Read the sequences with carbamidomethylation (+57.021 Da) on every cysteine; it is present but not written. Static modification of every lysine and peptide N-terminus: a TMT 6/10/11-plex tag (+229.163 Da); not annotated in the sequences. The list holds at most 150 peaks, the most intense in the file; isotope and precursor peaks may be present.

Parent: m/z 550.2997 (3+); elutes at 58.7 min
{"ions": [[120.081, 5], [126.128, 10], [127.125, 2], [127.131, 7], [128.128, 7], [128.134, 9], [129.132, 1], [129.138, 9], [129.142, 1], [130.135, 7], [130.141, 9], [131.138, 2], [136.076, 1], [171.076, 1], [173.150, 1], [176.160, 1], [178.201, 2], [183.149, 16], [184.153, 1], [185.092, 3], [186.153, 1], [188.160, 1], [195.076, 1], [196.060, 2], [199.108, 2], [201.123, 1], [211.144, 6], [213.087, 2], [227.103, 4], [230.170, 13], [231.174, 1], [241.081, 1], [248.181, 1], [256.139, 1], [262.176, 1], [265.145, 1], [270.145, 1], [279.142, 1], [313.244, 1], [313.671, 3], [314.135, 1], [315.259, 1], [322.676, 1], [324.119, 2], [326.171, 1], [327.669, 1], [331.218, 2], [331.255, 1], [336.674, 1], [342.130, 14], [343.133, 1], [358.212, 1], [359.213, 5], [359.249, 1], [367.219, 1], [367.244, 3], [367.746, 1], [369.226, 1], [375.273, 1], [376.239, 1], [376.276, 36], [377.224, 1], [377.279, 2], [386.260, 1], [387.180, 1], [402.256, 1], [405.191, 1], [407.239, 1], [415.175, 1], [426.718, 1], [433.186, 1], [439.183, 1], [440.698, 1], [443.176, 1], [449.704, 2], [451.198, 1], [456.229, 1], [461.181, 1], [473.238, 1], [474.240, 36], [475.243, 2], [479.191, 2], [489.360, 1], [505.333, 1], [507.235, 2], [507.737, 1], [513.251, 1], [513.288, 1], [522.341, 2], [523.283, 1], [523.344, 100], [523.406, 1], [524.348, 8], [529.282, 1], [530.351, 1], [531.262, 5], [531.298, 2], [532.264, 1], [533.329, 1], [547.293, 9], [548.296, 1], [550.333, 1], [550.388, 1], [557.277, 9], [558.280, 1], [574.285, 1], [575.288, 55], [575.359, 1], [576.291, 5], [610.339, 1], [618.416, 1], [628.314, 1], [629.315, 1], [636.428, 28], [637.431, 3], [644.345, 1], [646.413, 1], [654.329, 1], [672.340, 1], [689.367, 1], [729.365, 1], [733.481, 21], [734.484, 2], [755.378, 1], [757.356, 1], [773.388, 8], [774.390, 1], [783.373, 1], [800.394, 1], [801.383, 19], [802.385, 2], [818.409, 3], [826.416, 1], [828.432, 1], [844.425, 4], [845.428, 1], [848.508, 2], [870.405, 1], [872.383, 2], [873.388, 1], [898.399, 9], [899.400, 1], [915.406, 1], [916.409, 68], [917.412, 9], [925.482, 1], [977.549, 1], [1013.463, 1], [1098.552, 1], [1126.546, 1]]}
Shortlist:
* EDTPEDPLFK, probability 99%
Chemical formula: C69[13C]8H119N13[15N]2O24 | Precursor error: +0.7 ppm | Matched intensity: 89% | From protein: Dehydrogenase/reductase SDR family member 1 (Dhrs1, Q99L04) | Protein positions: 208-217 | Order not fixed by the main ion series: none
Peak annotations:
  120.081 immonium F
  126.128 tag reporter
  127.125 tag reporter
  127.131 tag reporter
  128.128 tag reporter
  128.134 tag reporter
  129.132 tag reporter
  129.138 tag reporter
  129.142 tag reporter
  130.135 tag reporter
  130.141 tag reporter
  131.138 tag reporter
  183.149 int(PL-28)
  184.153 int(PL-28) isotope
  185.092 int(DP-28)
  199.108 int(TP)
  211.144 int(PL)
  213.087 int(DP)
  227.103 int(PE)
  230.170 tag ion
  231.174 tag ion isotope
  262.176 y2^2
  314.135 int(DTP)
  324.119 int(PED-18)
  326.171 int(DPL)
  331.218 a1
  342.130 int(PED)
  343.133 int(PED) isotope
  358.212 int(PLF)
  359.213 b1
  359.249 y1-17
  367.244 y4^2
  367.746 y4^2 isotope
  376.276 y1
  377.279 y1 isotope
  439.183 int(PEDP)
  443.176 int(DTPE)
  456.229 b2-18
  473.238 int(DPLF)
  474.240 b2
  475.243 b2 isotope
  505.333 y2-18
  523.344 y2
  524.348 y2 isotope
  547.293 a3
  548.296 a3 isotope
  557.277 b3-18
  558.280 b3-18 isotope
  575.288 b3
  576.291 b3 isotope
  618.416 y3-18
  636.428 y3
  637.431 y3 isotope
  644.345 a4
  654.329 b4-18
  672.340 b4
  733.481 y4
  734.484 y4 isotope
  773.388 a5
  774.390 a5 isotope
  783.373 b5-18
  801.383 b5
  802.385 b5 isotope
  848.508 y5
  898.399 b6-18
  899.400 b6-18 isotope
  916.409 b6
  917.412 b6 isotope
  977.549 y6
  1013.463 b7
  1098.552 a8
  1126.546 b8

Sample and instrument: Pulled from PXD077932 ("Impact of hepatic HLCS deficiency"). This one is from Mus musculus. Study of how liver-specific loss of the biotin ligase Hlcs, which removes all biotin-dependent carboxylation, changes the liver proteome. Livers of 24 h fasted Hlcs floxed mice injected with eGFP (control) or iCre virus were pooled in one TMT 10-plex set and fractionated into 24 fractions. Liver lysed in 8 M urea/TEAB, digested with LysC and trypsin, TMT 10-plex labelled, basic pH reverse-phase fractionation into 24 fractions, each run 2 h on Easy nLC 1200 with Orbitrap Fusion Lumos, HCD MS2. Experimental condition: run type: fraction series; material: liver; genotype: Hlcs floxed; time: 24 h fasted; tmt mix: eGFP-injected control and iCre-injected Hlcs liver knockout; fraction: 22. Digest: trypsin. Mass spectrometer Orbitrap Fusion Lumos, fragmentation HCD.